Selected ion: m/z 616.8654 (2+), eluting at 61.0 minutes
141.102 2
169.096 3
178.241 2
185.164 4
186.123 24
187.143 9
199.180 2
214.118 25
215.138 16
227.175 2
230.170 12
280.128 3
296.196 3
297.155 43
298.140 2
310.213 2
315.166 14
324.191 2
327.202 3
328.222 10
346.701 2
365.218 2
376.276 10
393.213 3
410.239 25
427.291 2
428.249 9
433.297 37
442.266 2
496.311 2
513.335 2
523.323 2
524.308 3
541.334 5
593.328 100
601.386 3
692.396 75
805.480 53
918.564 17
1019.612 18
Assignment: NVTLLVC(cam)GK(tmt)
Confidence: almost certain
Modifications: carbamidomethylation on C7 and a TMT 6/10/11-plex tag on K9
Elemental formula: C51[13C]4H98N13[15N]O15S
Mass error: +0.1 ppm
Matched intensity: 94%
Organism: Felis catus
Neutral mass: 1231.716 Da
Order not shown by the fragments: N1-V2
Fragment matches:
a2: 186.123
int. TL-CO: 187.143
int. LL-CO: 199.180
b2: 214.118
int. TL: 215.138
int. LL: 227.175
whole tag: 230.170
b3-H2O: 297.155
b3-NH3: 298.140
int. TLL-H2O: 310.213
b3: 315.166
int. TLL: 328.222
y4^2: 346.701
y1: 376.276
b4-H2O: 410.239
int. VTLL: 427.291
b4: 428.249
y2: 433.297
b5-H2O: 523.323
b5-NH3: 524.308
b5: 541.334
y3: 593.328
y4: 692.396
y5: 805.480
y6: 918.564
y7: 1019.612

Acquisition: The sample was sourced from Felis catus. Sample details: material: kidney medulla. Proteolytic enzyme: trypsin. Instrument of acquisition: Orbitrap Fusion Lumos.